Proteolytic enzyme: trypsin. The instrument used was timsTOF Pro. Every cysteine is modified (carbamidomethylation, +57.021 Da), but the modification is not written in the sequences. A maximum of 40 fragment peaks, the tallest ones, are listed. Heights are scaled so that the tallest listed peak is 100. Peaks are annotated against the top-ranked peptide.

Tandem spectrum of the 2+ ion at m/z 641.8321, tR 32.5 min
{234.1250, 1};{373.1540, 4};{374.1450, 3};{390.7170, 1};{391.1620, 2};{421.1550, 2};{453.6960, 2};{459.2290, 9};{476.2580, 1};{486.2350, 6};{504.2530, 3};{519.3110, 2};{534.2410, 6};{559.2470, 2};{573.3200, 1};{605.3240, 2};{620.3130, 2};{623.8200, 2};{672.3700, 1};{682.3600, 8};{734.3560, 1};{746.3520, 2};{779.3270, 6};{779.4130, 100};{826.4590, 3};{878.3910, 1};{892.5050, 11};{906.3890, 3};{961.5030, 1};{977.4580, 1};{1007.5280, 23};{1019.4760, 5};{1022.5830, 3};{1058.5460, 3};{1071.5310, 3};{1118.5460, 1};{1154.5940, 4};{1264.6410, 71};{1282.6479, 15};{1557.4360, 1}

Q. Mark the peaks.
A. y5 at 682.3600, y6 +P at 779.4130, y7 +I at 892.5050, y8 +D at 1007.5280, y9 +F at 1154.5940, b3 +QFD at 391.1620, b3-H2O at 373.1540, b4-H2O at 486.2350, b6-H2O at 746.3520, b7-H2O at 906.3890, b8-H2O at 1019.4760, b9-H2O at 1118.5460, p at 1282.6479, internal PYC at 421.1550, internal IPYC at 534.2410

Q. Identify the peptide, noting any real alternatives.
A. QFDIPYCIVK
How sure: 0.99

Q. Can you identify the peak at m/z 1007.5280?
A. m/z 1007.5280 represents y8, namely the last 8 residues (DIPYCIVK), charge 1+.

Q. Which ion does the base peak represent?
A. For m/z 779.4130, the assignment is y6: the last 6 residues (PYCIVK), charge 1+.

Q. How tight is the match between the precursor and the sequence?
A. Calculation gives m/z 641.8286, hence an error of +5.4 ppm.